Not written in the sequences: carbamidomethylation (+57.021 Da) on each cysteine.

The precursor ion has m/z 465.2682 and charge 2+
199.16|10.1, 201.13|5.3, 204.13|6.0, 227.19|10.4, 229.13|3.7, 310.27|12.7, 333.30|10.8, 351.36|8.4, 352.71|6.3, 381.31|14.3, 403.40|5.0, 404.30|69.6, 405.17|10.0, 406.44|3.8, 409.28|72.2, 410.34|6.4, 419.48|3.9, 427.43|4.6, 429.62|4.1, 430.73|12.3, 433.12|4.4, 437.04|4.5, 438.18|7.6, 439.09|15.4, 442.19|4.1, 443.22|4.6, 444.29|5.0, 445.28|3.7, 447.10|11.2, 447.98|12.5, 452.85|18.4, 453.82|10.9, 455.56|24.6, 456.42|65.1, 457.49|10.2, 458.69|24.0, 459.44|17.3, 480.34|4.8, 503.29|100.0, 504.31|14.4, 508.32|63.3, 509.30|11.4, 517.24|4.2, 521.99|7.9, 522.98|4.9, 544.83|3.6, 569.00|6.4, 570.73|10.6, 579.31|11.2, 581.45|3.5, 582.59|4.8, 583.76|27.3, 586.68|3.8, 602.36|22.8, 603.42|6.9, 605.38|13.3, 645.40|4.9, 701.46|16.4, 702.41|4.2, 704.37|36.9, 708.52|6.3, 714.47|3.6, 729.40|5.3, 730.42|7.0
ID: EVVVVAEGK
Certainty: very strong
Elemental formula: C41H72N10O14; Monoisotopic mass: 928.5229 Da; Mass error: -1.2 ppm; Bonds covered: 6 of 8; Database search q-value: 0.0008; Neutral mass: 928.522 Da; Stretches of unproven order: E1-V2, G8-K9
Ion assignments: y2+ 204.13, y3+ 333.30, y4+ 404.30, y5+ 503.29, y6+ 602.36, y7+ 701.46, y7++ 351.36, b2+ 229.13, b4+ 427.43, b3-H2O+ 310.27, b4-H2O+ 409.28, b5-H2O+ 508.32, b6-H2O+ 579.31, b7-H2O+ 708.52, a2+ 201.13, p-H2O++ 456.42, y4+ isotope 405.17, b4-H2O+ isotope 410.34, y5+ isotope 504.31, b5-H2O+ isotope 509.30, y6+ isotope 603.42, y7+ isotope 702.41

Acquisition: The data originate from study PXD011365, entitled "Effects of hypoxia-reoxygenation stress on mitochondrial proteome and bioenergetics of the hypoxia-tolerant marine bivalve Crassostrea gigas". Organism of origin: Magallana gigas. Sample conditions: material: gill mitochondria; extract: phosphoprotein-enriched mitochondrial proteins. Digest: trypsin. Fragment m/z values are accurate only to about 0.5.